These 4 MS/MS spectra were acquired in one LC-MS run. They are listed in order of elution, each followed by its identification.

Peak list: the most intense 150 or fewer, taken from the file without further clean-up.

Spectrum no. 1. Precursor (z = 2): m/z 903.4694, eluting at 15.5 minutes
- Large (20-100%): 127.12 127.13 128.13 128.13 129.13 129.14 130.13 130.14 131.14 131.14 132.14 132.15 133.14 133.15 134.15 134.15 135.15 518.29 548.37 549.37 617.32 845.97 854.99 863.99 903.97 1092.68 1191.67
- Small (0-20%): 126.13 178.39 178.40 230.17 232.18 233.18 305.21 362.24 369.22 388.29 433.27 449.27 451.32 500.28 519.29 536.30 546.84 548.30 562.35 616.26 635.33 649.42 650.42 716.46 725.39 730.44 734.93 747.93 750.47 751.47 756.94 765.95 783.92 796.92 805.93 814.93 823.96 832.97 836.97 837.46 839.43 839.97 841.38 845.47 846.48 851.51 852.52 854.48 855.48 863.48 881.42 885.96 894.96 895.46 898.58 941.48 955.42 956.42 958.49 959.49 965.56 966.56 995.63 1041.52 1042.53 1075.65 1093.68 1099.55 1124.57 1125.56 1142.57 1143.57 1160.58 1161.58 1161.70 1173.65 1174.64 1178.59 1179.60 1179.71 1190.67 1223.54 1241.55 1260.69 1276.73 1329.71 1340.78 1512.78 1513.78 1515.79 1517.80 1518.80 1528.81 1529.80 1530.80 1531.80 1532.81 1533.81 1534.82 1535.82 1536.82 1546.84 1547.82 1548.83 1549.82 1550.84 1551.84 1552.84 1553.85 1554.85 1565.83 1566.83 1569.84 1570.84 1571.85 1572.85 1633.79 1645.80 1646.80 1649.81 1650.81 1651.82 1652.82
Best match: (tmtpro)-GSS(ph)PQNTTTPK(tmtpro), almost certain
PTMs: a TMTpro tag on the N-terminus, phosphorylation on S3 and a TMTpro tag on K11
Molecular formula: C61[13C]14H127N16[15N]4O28P
Precursor error: +1.4 ppm
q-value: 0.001
Species: Homo sapiens
Observed mass: 1804.924 Da
Residues whose order the peaks leave open: P4-Q5
Peaks accounted for:
548.37 → y2
518.29 → b3-H3PO4
549.37 → y2 isotope
130.13 → reporter ion
132.15 → reporter ion
129.13 → reporter ion
129.14 → reporter ion
130.14 → reporter ion
133.15 → reporter ion
134.15 → reporter ion
128.13 → reporter ion
127.13 → reporter ion
131.14 → reporter ion
135.15 → reporter ion
128.13 → reporter ion
132.14 → reporter ion
133.14 → reporter ion
131.14 → reporter ion
134.15 → reporter ion
127.12 → reporter ion
126.13 → reporter ion
519.29 → b3-H3PO4 isotope
1190.67 → y8
649.42 → y3
362.24 → b1
305.21 → cleaved tag
451.32 → y1
750.47 → y4
966.56 → y6 isotope
650.42 → y3 isotope
851.51 → y5
965.56 → y6
852.52 → y5 isotope
449.27 → b2
616.26 → b3
1160.58 → b9-H3PO4
751.47 → y4 isotope
841.38 → b5
956.42 → b6 isotope
955.42 → b6
854.48 → precursor-H3PO4++
958.49 → b7-H3PO4

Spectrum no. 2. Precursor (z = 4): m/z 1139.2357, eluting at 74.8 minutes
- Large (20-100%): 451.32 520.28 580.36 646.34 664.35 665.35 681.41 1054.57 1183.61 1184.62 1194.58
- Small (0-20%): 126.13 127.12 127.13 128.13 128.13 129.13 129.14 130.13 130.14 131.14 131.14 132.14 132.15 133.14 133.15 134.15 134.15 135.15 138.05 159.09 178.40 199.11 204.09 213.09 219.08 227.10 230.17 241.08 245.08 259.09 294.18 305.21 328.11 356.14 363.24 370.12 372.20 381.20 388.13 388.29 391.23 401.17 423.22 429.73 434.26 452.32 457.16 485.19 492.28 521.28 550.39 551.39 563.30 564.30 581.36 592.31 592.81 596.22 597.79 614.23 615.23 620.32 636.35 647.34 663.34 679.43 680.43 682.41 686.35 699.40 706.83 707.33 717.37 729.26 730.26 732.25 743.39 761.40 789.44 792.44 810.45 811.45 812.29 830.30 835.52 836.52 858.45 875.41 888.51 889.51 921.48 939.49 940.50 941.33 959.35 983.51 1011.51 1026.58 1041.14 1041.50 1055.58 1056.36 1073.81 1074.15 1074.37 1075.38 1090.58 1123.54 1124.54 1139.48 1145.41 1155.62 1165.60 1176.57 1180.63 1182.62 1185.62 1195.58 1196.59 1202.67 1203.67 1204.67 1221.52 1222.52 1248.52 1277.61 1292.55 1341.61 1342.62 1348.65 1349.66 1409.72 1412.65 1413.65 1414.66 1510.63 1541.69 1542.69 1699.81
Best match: (tmtpro)-EETPPPVEPEEEEDTEDAGLDDWEAM(ox)AS(ph)DEETEK(tmtpro) picked at isotope +1, almost certain
PTMs: a TMTpro tag on the N-terminus, oxidation on M26, phosphorylation on S28 and a TMTpro tag on K34
Molecular formula: C175[13C]14H285N38[15N]4O83PS
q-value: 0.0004
Species: Homo sapiens
Observed mass: 4552.914 Da (M+1 peak)
Residues whose order the peaks leave open: P6-V7, P9-E10, E11-E24, A25-M26, S28-D29
Peaks accounted for:
664.35 → b3
1183.61 → b8
451.32 → y1
1184.62 → b8 isotope
681.41 → y3
1194.58 → y8-H3PO4
520.28 → int(PPPVE)
580.36 → y2
1054.57 → b7
646.34 → b3-H2O
665.35 → b3 isotope
810.45 → y4
563.30 → b2
1195.58 → y8-H3PO4 isotope
356.14 → int(EPE)
227.10 → int(EP)
729.26 → int(PEEEED)
485.19 → int(EPEE)
939.49 → y5
1412.65 → y10-H3PO4
1123.54 → y7-H3PO4
614.23 → int(PEEEE)
636.35 → a3
423.22 → int(PPVE)
1221.52 → y7
1341.61 → y9-H3PO4
452.32 → y1 isotope
1055.58 → b7 isotope
1185.62 → b8 2nd isotope
761.40 → b4
434.26 → b1
130.13 → reporter ion
1413.65 → y10-H3PO4 isotope
134.15 → reporter ion
132.14 → reporter ion
159.09 → Imm-W
521.28 → int(PPPVE) isotope
391.23 → int(PPPV)
743.39 → b4-H2O
128.13 → reporter ion
129.14 → reporter ion
130.14 → reporter ion
128.13 → reporter ion
811.45 → y4 isotope
131.14 → reporter ion
131.14 → reporter ion
682.41 → y3 isotope
133.15 → reporter ion
259.09 → int(EE)
126.13 → reporter ion
940.50 → y5 isotope
1124.54 → y7-H3PO4 isotope
134.15 → reporter ion
921.48 → y5-H2O
133.14 → reporter ion
241.08 → int(EE-H2O)
135.15 → reporter ion
1222.52 → y7 isotope
132.15 → reporter ion
1541.69 → y11-H3PO4
127.13 → reporter ion
127.12 → reporter ion
1165.60 → b8-H2O
129.13 → reporter ion
706.83 → y10-H3PO4++
792.44 → y4-H2O
199.11 → int(TP)
305.21 → cleaved tag
1026.58 → a7
1510.63 → y10
707.33 → y10-H3PO4++ isotope
581.36 → y2 isotope
647.34 → b3-H2O isotope
615.23 → int(PEEEE) isotope
388.13 → int(EEE)
730.26 → int(PEEEED) isotope
858.45 → b5
219.08 → int(AM(ox))
1155.62 → a8
401.17 → int(GLDD)
1342.62 → y9-H3PO4 isotope
1409.72 → b10
1196.59 → y8-H3PO4 2nd isotope
370.12 → int(EEE-H2O)
294.18 → int(PPV)
564.30 → b2 isotope
597.79 → y8-H3PO4++
1292.55 → y8
245.08 → int(ED)
1414.66 → y10-H3PO4 2nd isotope
1542.69 → y11-H3PO4 isotope

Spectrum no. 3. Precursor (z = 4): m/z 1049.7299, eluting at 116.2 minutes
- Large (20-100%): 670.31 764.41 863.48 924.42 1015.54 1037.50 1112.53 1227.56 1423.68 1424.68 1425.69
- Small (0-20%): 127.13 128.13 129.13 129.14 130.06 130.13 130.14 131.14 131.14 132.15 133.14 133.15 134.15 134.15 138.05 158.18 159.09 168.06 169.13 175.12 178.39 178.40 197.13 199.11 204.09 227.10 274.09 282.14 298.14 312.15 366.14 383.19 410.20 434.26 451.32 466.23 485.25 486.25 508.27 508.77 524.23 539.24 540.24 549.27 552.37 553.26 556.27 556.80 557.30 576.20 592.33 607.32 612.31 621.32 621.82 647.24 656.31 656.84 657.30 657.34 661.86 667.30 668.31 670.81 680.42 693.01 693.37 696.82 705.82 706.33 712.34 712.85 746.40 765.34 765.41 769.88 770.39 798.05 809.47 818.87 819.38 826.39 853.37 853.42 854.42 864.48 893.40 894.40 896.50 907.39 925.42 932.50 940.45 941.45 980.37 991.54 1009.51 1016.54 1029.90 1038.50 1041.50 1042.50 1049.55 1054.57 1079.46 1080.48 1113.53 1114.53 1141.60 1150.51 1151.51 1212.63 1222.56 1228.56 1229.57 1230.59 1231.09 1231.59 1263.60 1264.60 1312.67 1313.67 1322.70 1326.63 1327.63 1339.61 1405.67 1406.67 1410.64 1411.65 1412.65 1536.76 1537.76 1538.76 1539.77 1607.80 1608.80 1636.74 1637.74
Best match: (tmtpro)-EASTAVS(ph)T(ph)PEAPEPPSQEQWAIPVDATSPVGDFYR picked at isotope +2, highly likely
PTMs: a TMTpro tag on the N-terminus, phosphorylation on S7 and phosphorylation on T8
Molecular formula: C173[13C]7H272N42[15N]2O67P2
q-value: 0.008
Species: Homo sapiens
Observed mass: 4194.890 Da (M+2 peak)
Residues whose order the peaks leave open: A2-S3, S7-E13, P14-W20, P29-V30, G31-D32, F33-Y34
Peaks accounted for:
1423.68 → y13
1424.68 → y13 isotope
764.41 → b5
863.48 → b6
1425.69 → y13 2nd isotope
1112.53 → y10
1227.56 → y11
667.30 → int(PPSQEQ)
853.42 → y7
1410.64 → b11-H3PO4
1231.09 → y22++ isotope
940.45 → y8
1113.53 → y10 isotope
298.14 → int(PEA)
1041.50 → y9
159.09 → Imm-W
485.25 → y3
539.24 → int(PPSQE)
854.42 → y7 isotope
312.15 → int(PVD)
1228.56 → y11 isotope
1411.65 → b11-H3PO4 isotope
693.37 → b4
1636.74 → b13-H3PO4
1231.59 → y22++ 2nd isotope
765.41 → b5 isotope
941.45 → y8 isotope
1538.76 → y14 2nd isotope
712.85 → y13++ isotope
1230.59 → y22++
864.48 → b6 isotope
1536.76 → y14
1042.50 → y9 isotope
712.34 → y13++
1537.76 → y14 isotope
668.31 → int(PPSQEQ) isotope
383.19 → int(PVDA)
1339.61 → b10-H3PO4
410.20 → int(PPSQ)
1608.80 → y15 isotope
657.30 → y5
1539.77 → y14 3rd isotope
1607.80 → y15
1406.67 → y13-H2O isotope
1637.74 → b13-H3PO4 isotope
132.15 → reporter ion
175.12 → y1
1405.67 → y13-H2O
434.26 → b1
540.24 → int(PPSQE) isotope
134.15 → reporter ion
746.40 → b5-H2O
130.14 → reporter ion
128.13 → reporter ion
127.13 → reporter ion
1326.63 → y12
133.15 → reporter ion
282.14 → int(PPS)
134.15 → reporter ion
131.14 → reporter ion
932.50 → b7-H3PO4
130.13 → reporter ion
1327.63 → y12 isotope
129.14 → reporter ion
1114.53 → y10 2nd isotope
592.33 → b3
131.14 → reporter ion
129.13 → reporter ion
133.14 → reporter ion
486.25 → y3 isotope
1229.57 → y11 2nd isotope
524.23 → int(PEAPE)
1412.65 → b11-H3PO4 2nd isotope

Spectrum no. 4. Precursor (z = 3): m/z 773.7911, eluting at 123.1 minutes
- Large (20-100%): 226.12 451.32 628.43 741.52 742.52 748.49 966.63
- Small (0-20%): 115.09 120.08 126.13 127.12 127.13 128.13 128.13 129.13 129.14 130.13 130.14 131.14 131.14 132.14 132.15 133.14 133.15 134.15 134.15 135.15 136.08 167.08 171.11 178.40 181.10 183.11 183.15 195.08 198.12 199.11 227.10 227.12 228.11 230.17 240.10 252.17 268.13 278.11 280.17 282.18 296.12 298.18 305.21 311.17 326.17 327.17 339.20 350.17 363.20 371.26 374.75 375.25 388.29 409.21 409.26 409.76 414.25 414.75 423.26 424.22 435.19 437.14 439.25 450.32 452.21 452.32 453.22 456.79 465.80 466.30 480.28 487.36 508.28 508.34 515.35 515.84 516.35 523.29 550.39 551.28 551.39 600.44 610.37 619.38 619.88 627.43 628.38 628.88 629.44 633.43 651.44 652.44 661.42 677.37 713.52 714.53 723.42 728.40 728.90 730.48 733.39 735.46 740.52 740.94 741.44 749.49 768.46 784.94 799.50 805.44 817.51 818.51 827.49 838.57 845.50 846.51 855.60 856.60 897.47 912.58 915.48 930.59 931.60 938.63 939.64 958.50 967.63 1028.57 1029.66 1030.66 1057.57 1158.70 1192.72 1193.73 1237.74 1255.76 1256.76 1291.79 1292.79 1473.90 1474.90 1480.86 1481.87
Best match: (tmtpro)-PLLLPQPEVLS(ph)PTVK(tmtpro), almost certain
PTMs: a TMTpro tag on the N-terminus, phosphorylation on S11 and a TMTpro tag on K15
Molecular formula: C93[13C]14H182N19[15N]4O30P
Precursor error: +0.1 ppm
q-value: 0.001
Species: Homo sapiens
Observed mass: 2318.351 Da
Residues whose order the peaks leave open: P1-L2, P7-E8
Peaks accounted for:
741.52 → b4
628.43 → b3
451.32 → y1
966.63 → b6
742.52 → b4 isotope
748.49 → y4
226.12 → int(PQ)
930.59 → y6-H3PO4
227.10 → int(PE)
515.35 → b2
628.38 → y9-H3PO4++
550.39 → y2
967.63 → b6 isotope
326.17 → int(PEV)
409.26 → y5-H3PO4++
629.44 → b3 isotope
1255.76 → y9-H3PO4
628.88 → y9-H3PO4++ isotope
817.51 → y5-H3PO4
651.44 → y3
465.80 → y6-H3PO4++
749.49 → y4 isotope
1256.76 → y9-H3PO4 isotope
452.21 → int(PQPE)
931.60 → y6-H3PO4 isotope
132.15 → reporter ion
130.14 → reporter ion
127.13 → reporter ion
374.75 → y4++
600.44 → a3
133.14 → reporter ion
131.14 → reporter ion
199.11 → int(PT)
131.14 → reporter ion
713.52 → a4
133.15 → reporter ion
487.36 → a2
129.13 → reporter ion
134.15 → reporter ion
129.14 → reporter ion
126.13 → reporter ion
128.13 → reporter ion
452.32 → y1 isotope
1029.66 → y7-H3PO4
466.30 → y6-H3PO4++ isotope
130.13 → reporter ion
305.21 → cleaved tag
127.12 → reporter ion
134.15 → reporter ion
938.63 → a6
128.13 → reporter ion
1192.72 → b8
409.76 → y5-H3PO4++ isotope
132.14 → reporter ion
818.51 → y5-H3PO4 isotope
516.35 → b2 isotope
135.15 → reporter ion
1291.79 → b9
298.18 → int(PTV)
551.28 → int(PQPEV)
551.39 → y2 isotope
198.12 → int(PQ-CO)
1292.79 → b9 isotope
652.44 → y3 isotope
1193.73 → b8 isotope
280.17 → int(PTV-H2O)
453.22 → int(PQPE) isotope
181.10 → int(PT-H2O)
1030.66 → y7-H3PO4 isotope
915.48 → y5
375.25 → y4++ isotope
897.47 → y5-H2O
439.25 → int(PEVL)
227.12 → int(PQ) isotope
741.44 → y11-H3PO4++ isotope
327.17 → int(PEV) isotope
339.20 → int(LPQ)
714.53 → a4 isotope
171.11 → int(PT-CO)
633.43 → y3-H2O
1028.57 → y6
740.94 → y11-H3PO4++
1474.90 → b11-H3PO4 isotope
838.57 → b5
228.11 → int(PE) isotope
1158.70 → y8-H3PO4
939.64 → a6 isotope
677.37 → y9++
730.48 → y4-H2O
1481.87 → y11-H3PO4 isotope
1473.90 → b11-H3PO4
1480.86 → y11-H3PO4

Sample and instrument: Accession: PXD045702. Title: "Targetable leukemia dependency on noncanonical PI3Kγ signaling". Sampled organism(s): Homo sapiens. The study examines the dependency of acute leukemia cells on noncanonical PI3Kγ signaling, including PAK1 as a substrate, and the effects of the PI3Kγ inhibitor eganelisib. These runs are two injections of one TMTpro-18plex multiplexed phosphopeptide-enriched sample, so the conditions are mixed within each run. Recorded for this sample: extract: phosphopeptide enrichment (Fe-NTA). Enzymatic digestion was performed using trypsin. Fragmentation: HCD; instrument: Orbitrap Fusion Lumos.